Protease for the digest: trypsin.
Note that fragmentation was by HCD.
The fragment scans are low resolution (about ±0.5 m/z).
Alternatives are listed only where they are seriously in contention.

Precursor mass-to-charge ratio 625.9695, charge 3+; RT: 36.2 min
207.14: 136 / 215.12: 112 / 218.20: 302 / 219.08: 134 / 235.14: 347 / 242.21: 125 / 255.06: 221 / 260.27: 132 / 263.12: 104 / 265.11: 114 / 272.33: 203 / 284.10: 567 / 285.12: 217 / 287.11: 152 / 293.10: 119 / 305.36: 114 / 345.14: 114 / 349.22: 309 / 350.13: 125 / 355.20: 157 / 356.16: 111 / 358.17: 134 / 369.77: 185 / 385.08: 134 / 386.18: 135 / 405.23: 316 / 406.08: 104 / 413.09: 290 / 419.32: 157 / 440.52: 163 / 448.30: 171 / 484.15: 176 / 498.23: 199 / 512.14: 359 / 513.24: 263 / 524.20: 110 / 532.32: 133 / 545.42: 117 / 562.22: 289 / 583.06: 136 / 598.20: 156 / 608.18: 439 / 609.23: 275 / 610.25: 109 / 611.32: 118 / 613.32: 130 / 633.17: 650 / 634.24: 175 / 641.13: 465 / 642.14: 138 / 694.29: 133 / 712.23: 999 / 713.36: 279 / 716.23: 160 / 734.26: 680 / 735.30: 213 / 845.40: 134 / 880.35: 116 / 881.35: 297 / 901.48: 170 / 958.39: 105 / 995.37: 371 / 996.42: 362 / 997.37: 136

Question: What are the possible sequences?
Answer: STSHVEAPADFTANVMAK
Posterior probability: 0.99

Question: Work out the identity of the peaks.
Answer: 218.20 y2 | 349.22 y3 | 448.30 y4 | 562.22 y5 | 633.17 y6 | 734.26 y7 | 881.35 y8 | 413.09 b4 | 207.14 b4^2+ | 512.14 b5 | 641.13 b6 | 712.23 b7 | 405.23 b8^2+ | 880.35 b9 | 995.37 b10 | 498.23 b10^2+ | 385.08 a4 | 484.15 a5 | 634.24 y6 isotope | 642.14 b6 isotope | 713.36 b7 isotope | 735.30 y7 isotope

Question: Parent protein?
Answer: Anti-sigma-W factor RsiW (rsiW, Q45588), residues 53 to 70.